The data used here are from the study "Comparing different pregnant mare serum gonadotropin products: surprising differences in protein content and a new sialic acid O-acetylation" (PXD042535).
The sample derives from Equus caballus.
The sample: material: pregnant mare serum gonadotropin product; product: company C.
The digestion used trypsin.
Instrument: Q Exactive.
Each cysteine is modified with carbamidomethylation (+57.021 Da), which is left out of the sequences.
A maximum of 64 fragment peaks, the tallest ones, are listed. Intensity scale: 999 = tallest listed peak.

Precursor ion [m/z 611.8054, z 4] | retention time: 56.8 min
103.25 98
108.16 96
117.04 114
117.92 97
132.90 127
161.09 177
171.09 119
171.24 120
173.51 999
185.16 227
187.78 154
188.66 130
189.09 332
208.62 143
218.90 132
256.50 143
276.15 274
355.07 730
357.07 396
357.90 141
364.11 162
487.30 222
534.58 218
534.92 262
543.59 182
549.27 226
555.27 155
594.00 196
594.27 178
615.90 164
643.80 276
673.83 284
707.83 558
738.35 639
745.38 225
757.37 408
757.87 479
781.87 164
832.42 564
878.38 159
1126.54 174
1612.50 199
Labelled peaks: 487.30 -> y4+, 745.38 -> y6+, 832.42 -> y7+, 594.27 -> b10++, 643.80 -> b11++, 707.83 -> b12++, 757.37 -> b13++, 1126.54 -> b20-H2O++, 757.87 -> b13++ isotope
Call: RQGDKEETNEVQVVSEEALQR (prob. 90%)
Chemical formula: C99H166N32O40; Monoisotopic mass: 2443.1939 Da; Backbone bonds with an ion: 7 of 20